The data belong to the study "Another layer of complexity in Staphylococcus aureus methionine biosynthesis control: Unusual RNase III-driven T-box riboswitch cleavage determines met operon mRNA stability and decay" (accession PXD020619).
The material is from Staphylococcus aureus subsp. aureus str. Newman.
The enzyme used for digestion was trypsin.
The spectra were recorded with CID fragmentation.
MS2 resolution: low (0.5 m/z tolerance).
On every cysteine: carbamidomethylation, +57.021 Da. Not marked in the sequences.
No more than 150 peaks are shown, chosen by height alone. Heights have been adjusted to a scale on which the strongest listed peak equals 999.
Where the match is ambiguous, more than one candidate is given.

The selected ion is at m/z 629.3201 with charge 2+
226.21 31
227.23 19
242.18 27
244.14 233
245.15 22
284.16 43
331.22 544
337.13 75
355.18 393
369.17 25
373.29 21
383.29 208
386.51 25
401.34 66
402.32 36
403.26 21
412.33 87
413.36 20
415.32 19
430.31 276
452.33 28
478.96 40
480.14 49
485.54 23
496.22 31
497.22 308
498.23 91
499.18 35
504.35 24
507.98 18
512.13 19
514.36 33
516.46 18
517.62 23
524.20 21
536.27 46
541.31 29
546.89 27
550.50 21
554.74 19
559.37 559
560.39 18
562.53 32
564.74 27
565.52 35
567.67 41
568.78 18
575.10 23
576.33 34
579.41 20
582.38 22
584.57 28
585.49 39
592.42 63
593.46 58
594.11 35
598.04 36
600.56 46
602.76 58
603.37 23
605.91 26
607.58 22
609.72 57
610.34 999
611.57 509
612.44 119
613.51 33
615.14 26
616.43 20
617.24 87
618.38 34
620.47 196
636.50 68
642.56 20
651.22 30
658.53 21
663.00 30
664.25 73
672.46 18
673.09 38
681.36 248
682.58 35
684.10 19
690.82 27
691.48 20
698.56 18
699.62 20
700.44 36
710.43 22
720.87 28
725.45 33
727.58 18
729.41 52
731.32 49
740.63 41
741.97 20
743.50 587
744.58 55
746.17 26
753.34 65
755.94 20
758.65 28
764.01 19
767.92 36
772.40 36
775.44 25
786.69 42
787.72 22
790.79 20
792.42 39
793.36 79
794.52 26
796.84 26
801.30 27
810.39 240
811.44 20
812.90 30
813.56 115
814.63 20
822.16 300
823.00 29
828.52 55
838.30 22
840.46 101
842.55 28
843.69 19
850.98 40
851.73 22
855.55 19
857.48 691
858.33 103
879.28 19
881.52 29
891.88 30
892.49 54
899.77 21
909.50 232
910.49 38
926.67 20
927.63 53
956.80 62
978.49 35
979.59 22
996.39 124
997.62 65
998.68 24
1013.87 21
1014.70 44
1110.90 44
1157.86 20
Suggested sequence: EN(deam)GVNLAEVSPK
Match confidence: 0.99
Mods: deamidation on N2; Chemical formula: C53H88N14O21; Theoretical neutral mass: 1256.6248 Da; Precursor mass error: +0.6 ppm; Intensity explained: 51%; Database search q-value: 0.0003; Source protein: Dihydrolipoyllysine-residue succinyltransferase component of 2-oxoglutarate dehydrogenase complex (odhB, Q99U75); Neutral mass: 1256.626 Da; Stretches of unproven order: E1-V4, L6-A7, P11-K12
Identified fragments: 226.21 y2-H2O, 244.14 y2, 284.16 b3-H2O, 331.22 y3, 383.29 b4-H2O, 412.33 y4-H2O, 430.31 y4, 497.22 b5-H2O, 541.31 y5-H2O, 559.37 y5, 560.39 y5 isotope, 610.34 b6-H2O, 620.47 parent-H2O^2, 681.36 b7-H2O, 725.45 y7-H2O, 743.50 y7, 744.58 y7 isotope, 810.39 b8-H2O, 840.46 y8-NH3, 857.48 y8, 858.33 y8 isotope, 909.50 b9-H2O